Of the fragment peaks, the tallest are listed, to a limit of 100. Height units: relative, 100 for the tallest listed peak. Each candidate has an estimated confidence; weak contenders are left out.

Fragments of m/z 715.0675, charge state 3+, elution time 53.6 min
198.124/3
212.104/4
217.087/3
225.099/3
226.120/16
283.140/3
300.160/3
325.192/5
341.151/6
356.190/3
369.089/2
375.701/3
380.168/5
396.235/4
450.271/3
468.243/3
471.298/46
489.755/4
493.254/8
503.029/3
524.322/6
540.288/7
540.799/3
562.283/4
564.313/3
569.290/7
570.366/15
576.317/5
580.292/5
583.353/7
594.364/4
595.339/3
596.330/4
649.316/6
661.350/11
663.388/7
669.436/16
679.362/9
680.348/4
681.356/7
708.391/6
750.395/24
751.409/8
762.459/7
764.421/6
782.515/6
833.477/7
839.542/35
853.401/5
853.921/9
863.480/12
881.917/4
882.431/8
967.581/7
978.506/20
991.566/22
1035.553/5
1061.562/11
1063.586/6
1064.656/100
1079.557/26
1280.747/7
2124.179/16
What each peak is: internal PQ-28 198.124 | internal PN 212.104 | internal PQ 226.120 | internal PQG 283.140 | internal AID 300.160 | internal PNI 325.192 | b8^2 375.701 | b4 380.168 | y4 471.298 | b10^2 489.755 | b5 493.254 | y10-17^2 524.322 | b11^2 540.288 | b6-18 562.283 | y5 570.366 | b6 580.292 | y11^2 583.353 | internal PQGLVV 594.364 | b7-18 661.350 | y6 669.436 | b7 679.362 | b14^2 681.356 | b8 750.395 | y7 782.515 | y8 839.542 | b9 863.480 | y9 967.581 | b10 978.506 | b11-18 1061.562 | y10 1064.656 | b11 1079.557 | y12 1280.747
Call: GAHNISVAIDTPQGLVVPNIK, 99%
Elemental formula: C95H159N27O29 | Share of listed intensity explained: 71% | Cleavages seen: 14 of 20 | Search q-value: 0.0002 | Protein match: Dihydrolipoamide acetyltransferase component of pyruvate dehydrogenase complex (Dbct, Q9VXY3) | Species: Drosophila melanogaster

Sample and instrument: The material is from Drosophila melanogaster. Sample details: strain: S2 cells; material: nuclear extract; extract: immunoprecipitation eluate. Cleaved with trypsin. Tandem mass spectra were obtained on Orbitrap Fusion Lumos.